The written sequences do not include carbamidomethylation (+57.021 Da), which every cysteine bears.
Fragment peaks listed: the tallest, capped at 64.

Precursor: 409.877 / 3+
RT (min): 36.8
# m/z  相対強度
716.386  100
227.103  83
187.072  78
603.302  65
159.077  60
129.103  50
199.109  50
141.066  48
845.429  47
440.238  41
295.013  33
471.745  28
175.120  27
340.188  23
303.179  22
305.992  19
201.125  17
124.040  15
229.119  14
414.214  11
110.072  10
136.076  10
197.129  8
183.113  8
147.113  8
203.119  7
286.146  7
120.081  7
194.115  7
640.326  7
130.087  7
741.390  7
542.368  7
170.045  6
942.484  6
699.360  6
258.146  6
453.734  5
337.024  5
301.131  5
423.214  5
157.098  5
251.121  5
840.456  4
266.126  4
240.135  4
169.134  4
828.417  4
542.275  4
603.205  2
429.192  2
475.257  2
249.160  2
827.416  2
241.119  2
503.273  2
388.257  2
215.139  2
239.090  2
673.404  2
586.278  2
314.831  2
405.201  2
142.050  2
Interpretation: GEVPELYHQR
Chance of being right: 0.99
Elemental formula: C54H82N16O17
Monoisotopic mass: 1226.6044 Da
Backbone bonds with an ion: 8 of 9
Protein's organism: Homo sapiens
Neutral mass: 1226.609 Da
Order taken from the database: G1-E2
Peak annotations:
Imm-H: 110.072
Imm-Y: 136.076
a2: 159.077
internal-VP-CO: 169.134
y1: 175.120
b2: 187.072
internal-VP: 197.129
internal-PE-CO: 199.109
internal-EV-CO: 201.125
internal-PE: 227.103
internal-EV: 229.119
a3: 258.146
internal-HQ: 266.126
internal-YH: 301.131
y2: 303.179
y7 3+: 314.831
internal-PEL: 340.188
y6-H2O 2+: 414.214
y6 2+: 423.214
internal-YHQ: 429.192
y3: 440.238
y7 2+: 471.745
internal-LYHQ: 542.275
y4-NH3: 586.278
y4: 603.302
y5-NH3: 699.360
y5: 716.386
y6-H2O: 827.416
y6: 845.429
y7: 942.484

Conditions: This sample is of Homo sapiens origin. The fragments were produced by HCD.